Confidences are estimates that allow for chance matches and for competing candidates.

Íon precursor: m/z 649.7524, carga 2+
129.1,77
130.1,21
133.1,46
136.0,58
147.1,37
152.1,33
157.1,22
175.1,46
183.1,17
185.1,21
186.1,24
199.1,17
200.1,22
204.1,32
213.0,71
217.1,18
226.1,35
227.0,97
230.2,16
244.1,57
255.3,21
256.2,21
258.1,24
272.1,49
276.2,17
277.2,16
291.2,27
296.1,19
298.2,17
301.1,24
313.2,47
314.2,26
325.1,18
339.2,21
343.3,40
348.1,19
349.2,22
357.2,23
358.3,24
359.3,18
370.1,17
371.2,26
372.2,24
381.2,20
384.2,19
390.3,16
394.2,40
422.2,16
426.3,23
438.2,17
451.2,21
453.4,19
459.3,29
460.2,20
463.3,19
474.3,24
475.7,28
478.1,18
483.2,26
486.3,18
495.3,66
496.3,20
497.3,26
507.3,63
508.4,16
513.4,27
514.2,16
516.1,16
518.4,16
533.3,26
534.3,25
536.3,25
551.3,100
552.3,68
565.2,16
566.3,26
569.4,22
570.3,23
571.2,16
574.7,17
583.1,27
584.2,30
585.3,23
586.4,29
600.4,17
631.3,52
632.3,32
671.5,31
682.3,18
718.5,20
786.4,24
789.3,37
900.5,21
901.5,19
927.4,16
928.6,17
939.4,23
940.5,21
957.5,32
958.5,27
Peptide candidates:
- DQGNDSAST[+79.9663]APR 50%
- DQGNDSAS[+79.9663]TAPR 45%
The site of the modification is ambiguous.
Protein's organism: Mus musculus | Measured neutral mass: 1297.490 Da
Peak labels for the first candidate: 175.1 [y1+ +R], 272.1 [y2+ +P], 343.3 [y3+ +A], 682.3 [y6+ +AST[+79.9663]], 244.1 [b2+ +DQ], 301.1 [b3+ +G], 157.1 [y1-H2O+], 426.3 [y4-H3PO4+], 584.2 [y6-H3PO4+], 671.5 [y7-H3PO4+], 786.4 [y8-H3PO4+], 900.5 [y9-H3PO4+], 957.5 [y10-H3PO4+], 226.1 [b2-H2O+], 227.0 [b2-NH3+], 513.4 [y5-H3PO4+ or b5-NH3+]

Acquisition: This one is from Mus musculus. Recorded on Orbitrap Fusion Lumos. Low-resolution MS/MS; allow 0.5 m/z on fragment masses.